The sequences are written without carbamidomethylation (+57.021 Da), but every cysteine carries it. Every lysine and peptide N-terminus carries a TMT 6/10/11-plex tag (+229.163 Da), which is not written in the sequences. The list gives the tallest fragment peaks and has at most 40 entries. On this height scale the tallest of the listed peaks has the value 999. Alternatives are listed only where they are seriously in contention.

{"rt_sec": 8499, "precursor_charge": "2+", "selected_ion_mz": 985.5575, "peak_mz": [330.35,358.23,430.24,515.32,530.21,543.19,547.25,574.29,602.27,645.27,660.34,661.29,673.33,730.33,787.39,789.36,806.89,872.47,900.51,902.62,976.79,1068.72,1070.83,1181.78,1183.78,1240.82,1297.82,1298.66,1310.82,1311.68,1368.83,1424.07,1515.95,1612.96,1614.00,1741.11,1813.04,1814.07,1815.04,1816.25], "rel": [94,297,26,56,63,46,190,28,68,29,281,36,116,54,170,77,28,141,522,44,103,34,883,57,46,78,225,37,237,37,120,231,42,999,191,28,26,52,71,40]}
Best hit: QPFAGGIPAIEIPQFR
How sure: near certain
Could also be: none close
Share of listed intensity explained: 94%
Bond coverage: 11 of 15
Source protein: dihydropyrimidine dehydrogenase (NADP(+)) (PAPYR_2780, A0ABQ8UP25)
Species: Paratrimastix pyriformis
Assigned peaks:
y4+: 547.25
y5+: 660.34
y6+: 789.36
y7+: 902.62
y9+: 1070.83
y10+: 1183.78
y11+: 1240.82
y12+: 1297.82
y13+: 1368.83
y14+: 1515.95
y15+: 1612.96
y15++: 806.89
b1+: 358.23
b3+: 602.27
b4+: 673.33
b5+: 730.33
b6+: 787.39
b7+: 900.51
b9+: 1068.72
b10+: 1181.78
b11+: 1310.82
b12+: 1424.07
y4-NH3+: 530.21
a1+: 330.35
a3+: 574.29
a4+: 645.27
a7+: 872.47
p-H2O++: 976.79
y5+ M+1: 661.29
y12+ M+1: 1298.66
b11+ M+1: 1311.68
y15+ M+1: 1614.00

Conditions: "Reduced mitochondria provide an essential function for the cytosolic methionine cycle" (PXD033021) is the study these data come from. Source organism: Paratrimastix pyriformis. Recorded for this sample: material: cells; tmt channels: differential centrifugation subcellular fractions (LOPIT). Digestion of the proteins employed trypsin. Measured on Orbitrap Fusion (CID). Fragment tolerance: 0.5 m/z.